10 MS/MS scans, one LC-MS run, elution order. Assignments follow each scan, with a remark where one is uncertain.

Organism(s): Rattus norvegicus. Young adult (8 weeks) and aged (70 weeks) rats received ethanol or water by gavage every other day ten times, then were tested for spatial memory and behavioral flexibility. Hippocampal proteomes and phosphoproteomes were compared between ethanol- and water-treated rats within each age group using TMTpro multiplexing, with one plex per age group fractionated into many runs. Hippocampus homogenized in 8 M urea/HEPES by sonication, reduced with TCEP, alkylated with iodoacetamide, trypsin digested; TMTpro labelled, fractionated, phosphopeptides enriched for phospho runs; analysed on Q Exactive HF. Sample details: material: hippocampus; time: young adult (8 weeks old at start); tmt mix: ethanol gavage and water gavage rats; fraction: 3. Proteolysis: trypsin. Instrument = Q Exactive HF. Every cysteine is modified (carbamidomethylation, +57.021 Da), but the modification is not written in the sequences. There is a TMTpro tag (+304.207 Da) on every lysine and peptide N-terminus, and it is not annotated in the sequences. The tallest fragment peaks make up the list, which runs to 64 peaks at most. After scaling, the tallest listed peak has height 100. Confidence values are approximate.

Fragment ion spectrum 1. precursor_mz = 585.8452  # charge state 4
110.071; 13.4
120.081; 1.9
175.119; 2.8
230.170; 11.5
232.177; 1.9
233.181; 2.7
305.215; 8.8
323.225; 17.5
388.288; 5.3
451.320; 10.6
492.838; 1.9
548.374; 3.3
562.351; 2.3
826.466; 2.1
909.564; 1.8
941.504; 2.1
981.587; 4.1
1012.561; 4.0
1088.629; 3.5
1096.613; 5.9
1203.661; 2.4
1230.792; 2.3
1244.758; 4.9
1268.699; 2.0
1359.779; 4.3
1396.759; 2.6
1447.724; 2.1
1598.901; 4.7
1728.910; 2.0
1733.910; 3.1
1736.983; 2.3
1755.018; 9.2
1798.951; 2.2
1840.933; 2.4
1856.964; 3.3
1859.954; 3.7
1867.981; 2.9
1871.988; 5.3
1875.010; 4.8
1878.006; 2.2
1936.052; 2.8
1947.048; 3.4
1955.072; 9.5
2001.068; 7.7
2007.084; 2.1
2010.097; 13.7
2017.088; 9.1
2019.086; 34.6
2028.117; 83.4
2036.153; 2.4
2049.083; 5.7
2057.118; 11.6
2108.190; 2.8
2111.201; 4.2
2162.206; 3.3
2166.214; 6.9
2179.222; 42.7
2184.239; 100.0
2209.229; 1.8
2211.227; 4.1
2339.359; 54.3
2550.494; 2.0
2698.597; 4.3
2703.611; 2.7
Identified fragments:
| m/z | ion |
|---|---|
| 451.320 | y(1) |
| 305.215 | cleaved tag |
| 1096.613 | b(4) |
| 1244.758 | y(5) |
| 1359.779 | y(6) |
| 981.587 | b(3) |
| 492.838 | y(3)^2 |
ID: KEDDMETKK
Confidence in the match: 90%
Formula: C77[13C]28H178N16[15N]8O31S | Error: +0.2 ppm | Source protein: Protein phosphatase methylesterase 1 (Ppme1, Q4FZT2) | Taxon: Rattus norvegicus

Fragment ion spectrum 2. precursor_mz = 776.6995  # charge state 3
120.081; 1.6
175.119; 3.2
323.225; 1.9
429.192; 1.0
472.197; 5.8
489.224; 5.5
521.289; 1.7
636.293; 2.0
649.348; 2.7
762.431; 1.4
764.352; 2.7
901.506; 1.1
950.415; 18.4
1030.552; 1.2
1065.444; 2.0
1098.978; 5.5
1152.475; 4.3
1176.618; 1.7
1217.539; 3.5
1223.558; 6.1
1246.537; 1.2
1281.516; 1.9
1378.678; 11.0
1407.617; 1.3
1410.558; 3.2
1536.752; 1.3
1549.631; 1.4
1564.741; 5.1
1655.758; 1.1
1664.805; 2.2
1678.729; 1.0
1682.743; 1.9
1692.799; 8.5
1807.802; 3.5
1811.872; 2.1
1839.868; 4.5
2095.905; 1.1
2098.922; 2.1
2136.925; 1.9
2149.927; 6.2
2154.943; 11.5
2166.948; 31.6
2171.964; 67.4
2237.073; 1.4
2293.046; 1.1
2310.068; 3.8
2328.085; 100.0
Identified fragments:
| m/z | ion |
|---|---|
| 2328.085 | precursor |
| 950.415 | y(8) |
| 1378.678 | b(9) |
| 1692.799 | b(12) |
| 472.197 | y(4)-NH3 |
| 489.224 | y(4) |
| 1564.741 | b(11) |
| 1839.868 | b(13) |
| 1152.475 | y(10) |
| 1807.802 | y(15) |
| 1410.558 | y(12) |
| 175.119 | y(1) |
| 764.352 | y(6) |
| 649.348 | b(3) |
| 1664.805 | a(12) |
| 1811.872 | a(13) |
| 1065.444 | y(9) |
| 636.293 | y(5) |
| 1281.516 | y(11) |
| 521.289 | b(2) |
| 1176.618 | b(7) |
| 120.081 | immonium F |
| 762.431 | b(4) |
| 1549.631 | y(13)-NH3 |
| 1536.752 | a(11) |
| 1030.552 | b(6)-NH3 |
| 901.506 | b(5)-NH3 |
ID: SEQLREESDGEQFPGCR
Confidence in the match: 99%
Formula: C89[13C]7H151N27[15N]2O36S | Error: -0.3 ppm

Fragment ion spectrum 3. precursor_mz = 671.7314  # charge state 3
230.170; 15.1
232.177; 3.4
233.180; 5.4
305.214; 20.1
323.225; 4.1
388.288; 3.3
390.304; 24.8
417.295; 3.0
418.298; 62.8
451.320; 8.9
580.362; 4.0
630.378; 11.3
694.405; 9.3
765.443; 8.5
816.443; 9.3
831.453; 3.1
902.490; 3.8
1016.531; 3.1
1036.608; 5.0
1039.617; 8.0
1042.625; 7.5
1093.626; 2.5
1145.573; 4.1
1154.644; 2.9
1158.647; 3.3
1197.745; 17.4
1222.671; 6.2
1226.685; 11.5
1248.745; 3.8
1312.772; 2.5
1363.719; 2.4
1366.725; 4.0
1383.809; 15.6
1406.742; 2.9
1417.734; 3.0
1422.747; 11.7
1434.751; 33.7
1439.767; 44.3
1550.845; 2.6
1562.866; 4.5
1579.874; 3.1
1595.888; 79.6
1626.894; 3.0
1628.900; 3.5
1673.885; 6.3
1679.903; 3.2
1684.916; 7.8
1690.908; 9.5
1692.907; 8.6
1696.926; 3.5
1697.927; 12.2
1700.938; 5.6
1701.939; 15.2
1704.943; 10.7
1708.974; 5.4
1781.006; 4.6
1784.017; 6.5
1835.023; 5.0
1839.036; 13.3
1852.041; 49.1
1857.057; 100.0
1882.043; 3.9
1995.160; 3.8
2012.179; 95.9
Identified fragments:
| m/z | ion |
|---|---|
| 1595.888 | y(9) |
| 418.298 | b(1) |
| 390.304 | a(1) |
| 305.214 | cleaved tag |
| 1197.745 | y(5) |
| 1383.809 | y(7) |
| 630.378 | b(3) |
| 816.443 | b(5) |
| 694.405 | y(3) |
| 451.320 | y(1) |
| 765.443 | y(4) |
| 1562.866 | b(9) |
| 580.362 | y(2) |
| 1248.745 | b(6) |
| 902.490 | internal PDADKA |
| 831.453 | internal PDADK |
| 1312.772 | y(6) |
ID: IPDADKANEK
Confidence in the match: 99%
Formula: C70[13C]21H152N16[15N]6O27 | Error: -0.0 ppm | Source protein: Heat shock protein 105 kDa (Hsph1, Q66HA8) | Taxon: Rattus norvegicus

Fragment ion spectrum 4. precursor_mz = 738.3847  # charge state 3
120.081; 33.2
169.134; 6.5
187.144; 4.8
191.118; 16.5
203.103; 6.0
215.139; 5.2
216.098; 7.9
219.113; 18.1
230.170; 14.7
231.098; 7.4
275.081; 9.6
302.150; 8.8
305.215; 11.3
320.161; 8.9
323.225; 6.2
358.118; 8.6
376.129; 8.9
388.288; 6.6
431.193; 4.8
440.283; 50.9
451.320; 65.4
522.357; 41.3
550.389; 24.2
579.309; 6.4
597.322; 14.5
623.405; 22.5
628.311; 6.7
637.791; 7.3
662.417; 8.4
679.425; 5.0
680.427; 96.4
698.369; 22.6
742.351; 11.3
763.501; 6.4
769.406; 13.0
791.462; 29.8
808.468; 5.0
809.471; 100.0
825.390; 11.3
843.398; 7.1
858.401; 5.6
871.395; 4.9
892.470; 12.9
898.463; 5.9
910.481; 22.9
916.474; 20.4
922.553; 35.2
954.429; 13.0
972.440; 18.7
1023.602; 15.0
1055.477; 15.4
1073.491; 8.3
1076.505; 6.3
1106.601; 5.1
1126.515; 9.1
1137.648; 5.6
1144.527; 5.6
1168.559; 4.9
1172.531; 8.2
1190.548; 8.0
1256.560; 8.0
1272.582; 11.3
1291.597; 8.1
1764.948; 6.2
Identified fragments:
| m/z | ion |
|---|---|
| 809.471 | y(5) |
| 680.427 | y(4) |
| 451.320 | y(1) |
| 522.357 | y(2) |
| 922.553 | y(6) |
| 120.081 | immonium F |
| 791.462 | y(5)-H2O |
| 623.405 | y(3) |
| 916.474 | b(5) |
| 1023.602 | y(7) |
| 305.215 | cleaved tag |
| 275.081 | internal CN |
| 376.129 | internal CNT |
| 358.118 | internal CNT-H2O |
| 662.417 | y(4)-H2O |
| 1172.531 | b(7)-H2O |
| 1291.597 | b(8) |
| 1190.548 | b(7) |
| 216.098 | internal NT |
| 231.098 | internal TE |
| 1076.505 | b(6) |
| 203.103 | internal TE-CO |
| 898.463 | b(5)-H2O |
| 1137.648 | y(8) |
| 215.139 | internal TI |
| 187.144 | internal TI-CO |
ID: FATEYCNTIEGTAK
Confidence in the match: 99%
Formula: C85[13C]14H155N19[15N]4O31S | Error: -0.4 ppm | Source protein: Dynamin-1-like protein (Dnm1l, O35303) | Taxon: Rattus norvegicus

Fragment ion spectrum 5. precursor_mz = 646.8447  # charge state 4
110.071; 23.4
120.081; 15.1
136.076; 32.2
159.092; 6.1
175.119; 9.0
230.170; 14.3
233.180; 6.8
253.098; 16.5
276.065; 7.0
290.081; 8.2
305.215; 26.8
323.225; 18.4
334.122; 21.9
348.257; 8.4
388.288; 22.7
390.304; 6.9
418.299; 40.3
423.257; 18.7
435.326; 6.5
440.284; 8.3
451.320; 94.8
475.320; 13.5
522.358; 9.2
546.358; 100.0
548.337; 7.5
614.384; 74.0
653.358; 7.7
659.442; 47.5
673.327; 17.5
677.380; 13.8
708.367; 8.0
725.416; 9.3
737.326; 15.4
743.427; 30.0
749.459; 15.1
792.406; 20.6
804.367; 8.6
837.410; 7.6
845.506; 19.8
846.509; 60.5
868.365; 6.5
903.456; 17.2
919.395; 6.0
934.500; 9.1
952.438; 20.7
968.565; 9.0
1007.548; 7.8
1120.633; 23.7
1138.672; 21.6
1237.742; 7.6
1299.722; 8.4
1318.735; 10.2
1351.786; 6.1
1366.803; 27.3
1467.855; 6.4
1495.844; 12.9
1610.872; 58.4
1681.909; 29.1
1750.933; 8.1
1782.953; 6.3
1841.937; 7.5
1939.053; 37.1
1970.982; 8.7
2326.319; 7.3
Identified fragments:
| m/z | ion |
|---|---|
| 546.358 | b(2) |
| 451.320 | y(1) |
| 614.384 | y(2) |
| 1610.872 | b(8) |
| 659.442 | b(3) |
| 418.299 | b(1) |
| 136.076 | immonium Y |
| 743.427 | y(3) |
| 1681.909 | b(9) |
| 1366.803 | b(6) |
| 305.215 | cleaved tag |
| 792.406 | internal DKED |
| 903.456 | y(4) |
| 677.380 | internal DKE |
| 1495.844 | b(7) |
| 725.416 | y(3)-H2O |
| 934.500 | b(5) |
| 1970.982 | b(11) |
| 290.081 | internal CE |
| 708.367 | internal CDK |
| 837.410 | internal CDKE |
| 1841.937 | b(10) |
| 548.337 | internal DK |
| 276.065 | internal CD |
| 390.304 | a(1) |
| 1467.855 | a(7) |
ID: IQICDKEDACEYK
Confidence in the match: 99%
Formula: C93[13C]21H185N21[15N]6O35S2 | Error: +0.1 ppm | Source protein: SOS Ras/Rho guanine nucleotide exchange factor 2 (Sos2, A0ABK0M1M3) | Taxon: Rattus norvegicus

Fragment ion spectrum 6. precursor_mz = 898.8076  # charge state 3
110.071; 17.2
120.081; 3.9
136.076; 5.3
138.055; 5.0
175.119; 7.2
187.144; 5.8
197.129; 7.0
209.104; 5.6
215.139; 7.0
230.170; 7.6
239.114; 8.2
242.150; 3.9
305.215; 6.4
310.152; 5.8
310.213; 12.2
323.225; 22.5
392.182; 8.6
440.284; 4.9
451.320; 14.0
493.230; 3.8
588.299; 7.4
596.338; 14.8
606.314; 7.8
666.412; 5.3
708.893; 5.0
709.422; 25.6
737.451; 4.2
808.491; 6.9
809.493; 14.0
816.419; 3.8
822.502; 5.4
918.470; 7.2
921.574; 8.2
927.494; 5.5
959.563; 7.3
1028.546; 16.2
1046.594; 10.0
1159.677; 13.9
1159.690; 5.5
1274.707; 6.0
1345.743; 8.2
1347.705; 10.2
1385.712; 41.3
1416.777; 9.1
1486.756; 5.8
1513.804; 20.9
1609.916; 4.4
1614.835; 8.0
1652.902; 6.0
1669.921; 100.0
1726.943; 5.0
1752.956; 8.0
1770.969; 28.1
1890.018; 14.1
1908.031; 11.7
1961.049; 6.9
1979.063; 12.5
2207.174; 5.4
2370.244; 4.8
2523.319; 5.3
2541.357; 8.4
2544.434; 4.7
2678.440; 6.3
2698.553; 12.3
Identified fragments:
| m/z | ion |
|---|---|
| 709.422 | b(4) |
| 596.338 | b(3) |
| 1347.705 | precursor^2 |
| 921.574 | b(6) |
| 175.119 | y(1) |
| 808.491 | b(5) |
| 305.215 | cleaved tag |
| 136.076 | immonium Y |
| 440.284 | a(1) |
| 816.419 | y(7) |
ID: YGALVICQTPEQITNLEEVGR
Confidence in the match: 90%
Formula: C111[13C]7H193N29[15N]2O38S | Error: -0.3 ppm | Source protein: Elongation factor Ts, mitochondrial (Tsfm, Q9QYU2) | Taxon: Rattus norvegicus

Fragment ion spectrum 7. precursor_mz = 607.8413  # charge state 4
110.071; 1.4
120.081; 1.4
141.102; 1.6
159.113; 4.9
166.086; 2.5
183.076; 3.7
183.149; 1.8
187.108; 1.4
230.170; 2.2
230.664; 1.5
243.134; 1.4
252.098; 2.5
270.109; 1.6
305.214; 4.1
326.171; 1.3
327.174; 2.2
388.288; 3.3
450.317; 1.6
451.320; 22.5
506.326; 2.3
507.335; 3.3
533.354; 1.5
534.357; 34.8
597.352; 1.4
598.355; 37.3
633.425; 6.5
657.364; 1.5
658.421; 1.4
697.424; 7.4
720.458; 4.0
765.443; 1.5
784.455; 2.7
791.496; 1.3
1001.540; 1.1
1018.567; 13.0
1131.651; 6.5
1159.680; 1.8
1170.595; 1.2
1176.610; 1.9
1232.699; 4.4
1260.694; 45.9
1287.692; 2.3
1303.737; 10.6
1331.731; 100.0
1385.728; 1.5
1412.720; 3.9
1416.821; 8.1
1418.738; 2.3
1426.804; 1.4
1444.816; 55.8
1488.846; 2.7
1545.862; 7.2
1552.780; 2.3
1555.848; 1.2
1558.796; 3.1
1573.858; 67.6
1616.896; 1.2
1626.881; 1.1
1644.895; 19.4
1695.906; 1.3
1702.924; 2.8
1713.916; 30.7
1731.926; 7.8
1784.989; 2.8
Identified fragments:
| m/z | ion |
|---|---|
| 1331.731 | b(9) |
| 1573.858 | b(11) |
| 1444.816 | b(10) |
| 1260.694 | b(8) |
| 598.355 | y(2) |
| 534.357 | y(2)-CH4SO |
| 1713.916 | b(13)-H2O |
| 451.320 | y(1) |
| 1644.895 | b(12) |
| 1018.567 | b(6) |
| 1303.737 | a(9) |
| 1416.821 | a(10) |
| 1731.926 | b(13) |
| 697.424 | y(3) |
| 1545.862 | a(11) |
| 1131.651 | b(7) |
| 633.425 | y(3)-CH4SO |
| 159.113 | internal SV-CO |
| 1232.699 | a(8) |
| 305.214 | cleaved tag |
| 720.458 | y(4)-CH4SO |
| 784.455 | y(4) |
| 657.364 | b(9)-H2O^2 |
| 1426.804 | b(10)-H2O |
| 658.421 | b(3)-NH3 |
| 187.108 | internal SV |
| 243.134 | internal IE |
| 791.496 | y(5)-CH4SO |
| 1555.848 | b(11)-H2O |
| 1616.896 | a(12) |
| 1001.540 | b(6)-NH3 |
| 1626.881 | b(12)-H2O |
ID: TIRPMDIEAIEASVM(+15.99)K
Confidence in the match: 99%
Formula: C93[13C]14H184N22[15N]4O32S2 | Error: -0.1 ppm | Source protein: Pyruvate dehydrogenase E1 component subunit beta, mitochondrial (Pdhb, P49432) | Taxon: Rattus norvegicus

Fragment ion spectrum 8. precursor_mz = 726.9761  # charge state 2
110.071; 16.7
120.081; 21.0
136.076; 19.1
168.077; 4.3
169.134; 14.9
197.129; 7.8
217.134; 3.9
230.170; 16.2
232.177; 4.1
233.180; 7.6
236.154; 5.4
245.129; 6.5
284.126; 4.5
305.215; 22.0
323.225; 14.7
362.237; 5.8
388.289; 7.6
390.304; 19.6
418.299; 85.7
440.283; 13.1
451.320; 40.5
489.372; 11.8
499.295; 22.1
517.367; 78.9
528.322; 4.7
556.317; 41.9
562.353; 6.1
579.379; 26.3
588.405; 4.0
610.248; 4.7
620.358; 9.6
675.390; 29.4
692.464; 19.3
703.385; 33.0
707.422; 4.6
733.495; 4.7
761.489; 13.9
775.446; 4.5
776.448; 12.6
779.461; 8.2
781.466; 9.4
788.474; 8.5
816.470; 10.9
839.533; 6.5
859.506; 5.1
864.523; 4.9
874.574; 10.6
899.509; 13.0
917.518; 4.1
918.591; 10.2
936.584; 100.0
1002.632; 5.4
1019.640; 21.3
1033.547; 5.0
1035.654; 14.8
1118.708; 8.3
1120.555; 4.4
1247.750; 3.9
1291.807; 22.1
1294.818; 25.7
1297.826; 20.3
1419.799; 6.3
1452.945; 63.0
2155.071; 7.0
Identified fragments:
| m/z | ion |
|---|---|
| 936.584 | y(5) |
| 418.299 | b(1) |
| 517.367 | b(2) |
| 1452.945 | precursor |
| 451.320 | y(1) |
| 579.379 | y(2) |
| 305.215 | cleaved tag |
| 120.081 | immonium F |
| 390.304 | a(1) |
| 692.464 | y(3) |
| 169.134 | internal VP-CO |
| 1035.654 | y(6) |
| 761.489 | b(4) |
| 489.372 | a(2) |
| 874.574 | b(5) |
| 197.129 | internal VP |
| 245.129 | internal PF |
| 839.533 | y(4) |
| 562.353 | y(2)-NH3 |
| 1002.632 | b(6) |
| 733.495 | a(4) |
| 217.134 | internal PF-CO |
ID: LVPFIQK
Confidence in the match: 50%
Alternative assignments: LVPFLQK (50%)
The sequence fits with Ile and with Leu.

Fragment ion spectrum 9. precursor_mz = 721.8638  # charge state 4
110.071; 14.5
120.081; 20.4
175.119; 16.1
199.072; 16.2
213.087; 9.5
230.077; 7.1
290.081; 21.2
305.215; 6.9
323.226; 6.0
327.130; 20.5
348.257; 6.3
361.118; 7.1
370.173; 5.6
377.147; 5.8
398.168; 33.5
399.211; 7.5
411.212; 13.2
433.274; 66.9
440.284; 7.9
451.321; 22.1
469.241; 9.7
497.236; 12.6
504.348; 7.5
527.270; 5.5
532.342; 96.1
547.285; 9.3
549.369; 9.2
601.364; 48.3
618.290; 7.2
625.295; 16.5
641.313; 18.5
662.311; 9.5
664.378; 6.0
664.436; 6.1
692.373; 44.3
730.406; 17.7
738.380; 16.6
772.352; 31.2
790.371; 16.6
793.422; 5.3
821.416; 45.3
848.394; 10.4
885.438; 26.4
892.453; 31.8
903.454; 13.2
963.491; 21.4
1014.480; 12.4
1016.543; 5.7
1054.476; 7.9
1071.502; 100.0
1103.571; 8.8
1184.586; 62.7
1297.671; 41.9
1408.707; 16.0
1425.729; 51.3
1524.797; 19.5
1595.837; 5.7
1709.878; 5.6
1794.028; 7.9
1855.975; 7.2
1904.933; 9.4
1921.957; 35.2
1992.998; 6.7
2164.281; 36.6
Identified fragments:
| m/z | ion |
|---|---|
| 1071.502 | y(9) |
| 532.342 | b(2) |
| 433.274 | b(1) |
| 1184.586 | y(10) |
| 1425.729 | y(12) |
| 821.416 | b(4) |
| 692.373 | b(3) |
| 1297.671 | y(11) |
| 1921.957 | y(17) |
| 398.168 | internal APDN |
| 892.453 | b(5) |
| 772.352 | y(6) |
| 885.438 | y(7) |
| 963.491 | b(6) |
| 290.081 | internal CE |
| 327.130 | internal PDN |
| 1524.797 | y(13) |
| 641.313 | y(5) |
| 625.295 | internal PDNAVQ |
| 175.119 | y(1) |
| 1408.707 | y(12)-NH3 |
| 110.071 | immonium H |
| 497.236 | internal PDNAV |
| 1014.480 | y(8) |
| 213.087 | internal PD |
| 1904.933 | y(17)-NH3 |
| 1054.476 | y(9)-NH3 |
| 504.348 | a(2) |
| 399.211 | y(3) |
| 361.118 | internal CEA |
| 230.077 | internal DN |
| 305.215 | cleaved tag |
| 1992.998 | y(18) |
| 664.378 | a(3) |
| 1595.837 | y(14) |
| 1709.878 | y(15) |
| 527.270 | y(4) |
| 793.422 | a(4) |
ID: QVCEAAPDNAVQLLGELMNQSHR
Confidence in the match: 99%
Formula: C114[13C]7H199N35[15N]2O40S2 | Error: -1.1 ppm | Source protein: N-acetylgalactosamine kinase (Galk2, Q5XIG6) | Taxon: Rattus norvegicus

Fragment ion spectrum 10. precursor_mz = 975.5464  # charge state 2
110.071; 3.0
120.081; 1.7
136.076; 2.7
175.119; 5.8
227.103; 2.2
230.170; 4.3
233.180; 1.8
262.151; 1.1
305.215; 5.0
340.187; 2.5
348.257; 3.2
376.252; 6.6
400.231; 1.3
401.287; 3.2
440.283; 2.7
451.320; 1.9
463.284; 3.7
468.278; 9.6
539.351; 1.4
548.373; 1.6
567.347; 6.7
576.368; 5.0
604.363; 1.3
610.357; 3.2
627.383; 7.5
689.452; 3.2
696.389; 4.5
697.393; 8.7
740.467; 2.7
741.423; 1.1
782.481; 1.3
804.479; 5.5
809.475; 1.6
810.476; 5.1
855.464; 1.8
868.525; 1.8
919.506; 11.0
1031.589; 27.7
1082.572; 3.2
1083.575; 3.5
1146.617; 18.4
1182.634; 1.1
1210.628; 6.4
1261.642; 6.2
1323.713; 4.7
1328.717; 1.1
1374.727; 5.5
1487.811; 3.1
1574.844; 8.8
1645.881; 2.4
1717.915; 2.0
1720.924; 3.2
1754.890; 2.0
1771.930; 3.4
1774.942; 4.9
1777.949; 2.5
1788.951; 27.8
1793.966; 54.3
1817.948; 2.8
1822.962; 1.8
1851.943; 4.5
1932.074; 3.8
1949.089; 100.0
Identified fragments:
| m/z | ion |
|---|---|
| 1031.589 | y(8) |
| 1146.617 | y(9) |
| 919.506 | b(6) |
| 1574.844 | y(13) |
| 627.383 | y(5) |
| 376.252 | b(1) |
| 1210.628 | b(8) |
| 1261.642 | y(10) |
| 175.119 | y(1) |
| 1374.727 | y(11) |
| 804.479 | b(5) |
| 576.368 | b(3) |
| 305.215 | cleaved tag |
| 1323.713 | b(9) |
| 463.284 | b(2) |
| 1083.575 | b(7) 13C |
| 689.452 | b(4) |
| 1082.572 | b(7) |
| 610.357 | y(5)-NH3 |
| 348.257 | a(1) |
| 401.287 | y(3) |
| 1487.811 | y(12) |
| 136.076 | immonium Y |
| 740.467 | y(6) |
| 340.187 | internal LPE |
| 868.525 | y(7) |
| 548.373 | a(3) |
| 1182.634 | a(8) |
ID: ASLLDDYQLPEILR
Confidence in the match: 99%
Formula: C82[13C]7H145N19[15N]2O27 | Error: -0.6 ppm